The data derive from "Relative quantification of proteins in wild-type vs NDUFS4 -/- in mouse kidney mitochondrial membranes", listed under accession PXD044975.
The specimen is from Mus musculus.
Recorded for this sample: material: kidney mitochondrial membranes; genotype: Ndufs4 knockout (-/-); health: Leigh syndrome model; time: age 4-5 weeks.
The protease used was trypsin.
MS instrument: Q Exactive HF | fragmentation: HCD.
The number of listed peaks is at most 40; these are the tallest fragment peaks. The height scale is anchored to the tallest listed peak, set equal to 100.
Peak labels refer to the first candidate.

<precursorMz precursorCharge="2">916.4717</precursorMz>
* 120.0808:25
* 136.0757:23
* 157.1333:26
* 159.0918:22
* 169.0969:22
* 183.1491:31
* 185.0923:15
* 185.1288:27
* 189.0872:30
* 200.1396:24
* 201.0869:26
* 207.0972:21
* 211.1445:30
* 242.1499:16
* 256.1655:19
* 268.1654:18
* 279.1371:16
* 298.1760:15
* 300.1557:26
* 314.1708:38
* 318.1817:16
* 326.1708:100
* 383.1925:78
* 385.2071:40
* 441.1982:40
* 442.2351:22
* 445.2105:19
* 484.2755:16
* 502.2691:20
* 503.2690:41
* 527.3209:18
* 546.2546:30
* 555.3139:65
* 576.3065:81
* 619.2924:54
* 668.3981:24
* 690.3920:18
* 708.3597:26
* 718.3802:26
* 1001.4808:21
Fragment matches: y2 +TS 207.10, y6 619.29, y10 1001.48, b2 +AI 185.13, b3 +A 256.17, b4 +E 385.21, b6 +LG 555.31, b7 +I 668.40, y2-H2O 189.09, a2 157.13, a6 527.32, internal PAV 268.17, internal ELG 300.16, internal IAE 314.17, internal DPL 326.17, internal PAVD 383.19, internal DPLD 441.20, Y immonium 136.08
Top hit: AIAELGIYPAVDPLDSTS [90%]
PTMs: none; Chemical formula: C82H130N18O29; Calculated monoisotopic mass: 1830.9251 Da; Explained intensity: 55%; Cleavages seen: 8 of 17; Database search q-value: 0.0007; Neutral mass: 1830.929 Da; Termini: one end was not made by the enzyme